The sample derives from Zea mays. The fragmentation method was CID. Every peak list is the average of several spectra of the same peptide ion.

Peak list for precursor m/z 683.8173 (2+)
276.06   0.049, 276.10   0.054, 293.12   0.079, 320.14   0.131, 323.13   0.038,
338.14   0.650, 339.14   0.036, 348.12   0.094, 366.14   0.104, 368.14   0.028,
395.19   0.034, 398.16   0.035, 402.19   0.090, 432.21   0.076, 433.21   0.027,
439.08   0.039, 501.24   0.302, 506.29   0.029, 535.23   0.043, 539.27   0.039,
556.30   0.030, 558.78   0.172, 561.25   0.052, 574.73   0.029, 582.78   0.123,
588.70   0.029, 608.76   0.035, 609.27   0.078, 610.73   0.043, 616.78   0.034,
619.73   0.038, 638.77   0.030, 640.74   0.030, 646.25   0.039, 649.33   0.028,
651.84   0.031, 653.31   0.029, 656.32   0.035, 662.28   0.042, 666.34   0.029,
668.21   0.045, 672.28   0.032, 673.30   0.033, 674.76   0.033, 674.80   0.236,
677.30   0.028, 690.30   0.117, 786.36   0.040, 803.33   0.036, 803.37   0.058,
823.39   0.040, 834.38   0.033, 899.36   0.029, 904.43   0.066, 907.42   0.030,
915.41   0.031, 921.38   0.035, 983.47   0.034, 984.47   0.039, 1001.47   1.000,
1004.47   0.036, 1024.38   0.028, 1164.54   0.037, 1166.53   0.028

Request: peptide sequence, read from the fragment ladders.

The precursor at m/z 683.8173 with charge 2+ has a neutral mass of 1365.620 Da.

The y series goes from the C-terminus, and its starting value is water plus a proton (19.018):
y(n) 432.21: +413.19 = a gap of unknown composition
y(n) 561.25: +129.04 = E
y(n) 690.30: +129.05 = E
y(n) 803.37: +113.07 = L/I
y(n) 904.43: +101.06 = T
y(n) 1001.47: +97.04 = P
y(n) 1164.54: +163.07 = Y
Gap between the last y ion and the whole peptide (MH+): 202.09 = possibly A + M, or C + V, or T + T (order not shown)

Reading, N- to C-terminus: <gap 202.09>YPTLEE<gap 413.19> (unresolved stretches are given as masses). Leu and Ile weigh the same, so both are written L.

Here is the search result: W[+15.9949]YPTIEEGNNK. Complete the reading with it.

W[+15.9949] weighs 202.074, for the gap of 202.09.
GNNK weighs 413.202, for the gap of 413.19.
The peptide's calculated mass is 1365.620 Da.

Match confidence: 99%
What each peak is: 432.21: y4, 561.25: y5, 690.30: y6, 803.37: y7, 402.19: y7++, 904.43: y8, 1001.47: y9, 501.24: y9++, 1164.54: y10, 582.78: y10++, 366.14: b2, 677.30: b5, 672.28: y6-H2O, 786.36: y7-NH3, 983.47: y9-H2O, 984.47: y9-NH3, 348.12: b2-H2O, 338.14: a2, 649.33: a5, 674.80: precursor-H2O++, 339.14: a2 iso1